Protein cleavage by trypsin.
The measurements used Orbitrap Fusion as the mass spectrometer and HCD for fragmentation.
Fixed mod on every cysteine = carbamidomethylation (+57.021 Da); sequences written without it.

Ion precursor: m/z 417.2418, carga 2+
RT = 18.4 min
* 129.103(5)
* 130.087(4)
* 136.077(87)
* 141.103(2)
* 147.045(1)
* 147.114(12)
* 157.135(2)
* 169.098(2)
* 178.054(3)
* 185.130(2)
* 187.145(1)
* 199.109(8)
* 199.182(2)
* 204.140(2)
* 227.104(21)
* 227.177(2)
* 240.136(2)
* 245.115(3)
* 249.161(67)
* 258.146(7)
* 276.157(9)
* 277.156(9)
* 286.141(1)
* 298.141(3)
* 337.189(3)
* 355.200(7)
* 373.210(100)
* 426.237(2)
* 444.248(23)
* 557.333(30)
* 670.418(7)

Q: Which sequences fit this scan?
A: YILAPEK (prob. 99%)

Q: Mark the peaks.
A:
m/z 147.11: y1
m/z 276.16: y2
m/z 373.21: y3
m/z 444.25: y4
m/z 557.33: y5
m/z 670.42: y6
m/z 277.16: b2
m/z 129.10: y1-H2O
m/z 130.09: y1-NH3
m/z 258.15: y2-H2O
m/z 355.20: y3-H2O
m/z 426.24: y4-H2O
m/z 249.16: a2
m/z 141.10: int AP-CO
m/z 157.14: int LA-CO
m/z 169.10: int AP
m/z 185.13: int LA
m/z 199.11: int PE-CO
m/z 199.18: int IL-CO
m/z 227.10: int PE
m/z 227.18: int IL
m/z 298.14: int APE
m/z 136.08: Y immonium

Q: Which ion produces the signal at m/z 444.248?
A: The ion y4 accounts for m/z 444.248: the last 4 residues (APEK), charge 1+.

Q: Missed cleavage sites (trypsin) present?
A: There are none.

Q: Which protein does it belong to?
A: Large ribosomal subunit protein uL2 (rplB, Q1Q135, Kuenenia stuttgartiensis), residues 103 to 109.

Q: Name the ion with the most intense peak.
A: It is y3 at m/z 373.210: the last 3 residues (PEK), charge 1+.